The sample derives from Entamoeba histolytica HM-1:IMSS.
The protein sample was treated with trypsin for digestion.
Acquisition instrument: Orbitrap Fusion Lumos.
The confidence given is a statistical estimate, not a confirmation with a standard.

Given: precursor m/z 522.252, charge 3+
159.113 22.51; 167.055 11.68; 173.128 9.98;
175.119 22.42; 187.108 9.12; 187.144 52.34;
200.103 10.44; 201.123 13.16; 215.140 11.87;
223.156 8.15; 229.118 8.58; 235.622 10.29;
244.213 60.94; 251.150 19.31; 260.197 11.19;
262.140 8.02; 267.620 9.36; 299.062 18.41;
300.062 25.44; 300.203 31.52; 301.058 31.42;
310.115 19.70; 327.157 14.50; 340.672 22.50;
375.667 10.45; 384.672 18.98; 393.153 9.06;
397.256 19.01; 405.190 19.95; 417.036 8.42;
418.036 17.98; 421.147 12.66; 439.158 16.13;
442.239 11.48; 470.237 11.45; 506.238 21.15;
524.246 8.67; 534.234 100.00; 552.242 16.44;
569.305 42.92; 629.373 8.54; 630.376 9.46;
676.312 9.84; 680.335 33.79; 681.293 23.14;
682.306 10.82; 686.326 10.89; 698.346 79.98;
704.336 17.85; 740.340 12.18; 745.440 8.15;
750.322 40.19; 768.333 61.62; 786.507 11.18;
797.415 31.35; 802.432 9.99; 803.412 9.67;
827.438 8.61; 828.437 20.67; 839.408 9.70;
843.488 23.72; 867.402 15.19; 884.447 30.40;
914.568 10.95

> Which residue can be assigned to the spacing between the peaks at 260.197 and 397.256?
The separation is 137.059, consistent with histidine (H) at residue mass 137.059.

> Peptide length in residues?
13 residues in total.

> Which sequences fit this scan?
RTM(ox)EFSVEGDHLK
Confidence: 0.99

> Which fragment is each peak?
260.197 is y2, 397.256 is y3, 569.305 is y5, 698.346 is y6, 797.415 is y7, 884.447 is y8, 405.190 is b3, 534.234 is b4, 267.620 is b4++, 768.333 is b6, 384.672 is b6++, 867.402 is b7, 680.335 is y6-H2O, 340.672 is y6-H2O++, 470.237 is b4-CH4SO, 704.336 is b6-CH4SO, 750.322 is b6-H2O, 375.667 is b6-H2O++, 506.238 is a4, 740.340 is a6, 839.408 is a7, 159.113 is internal SV-CO, 187.108 is internal SV, 201.123 is internal VE-CO, 223.156 is internal HL-CO, 229.118 is internal VE, 251.150 is internal HL, 310.115 is internal GDH, 439.158 is internal EGDH

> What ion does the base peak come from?
Identity of m/z 534.234: b4 - the first 4 residues (RTME), charge 1+.

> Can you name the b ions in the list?
b3, b4, b6 and b7.

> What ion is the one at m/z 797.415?
The peak at m/z 797.415 belongs to y7, i.e. the last 7 residues (VEGDHLK), charge 1+.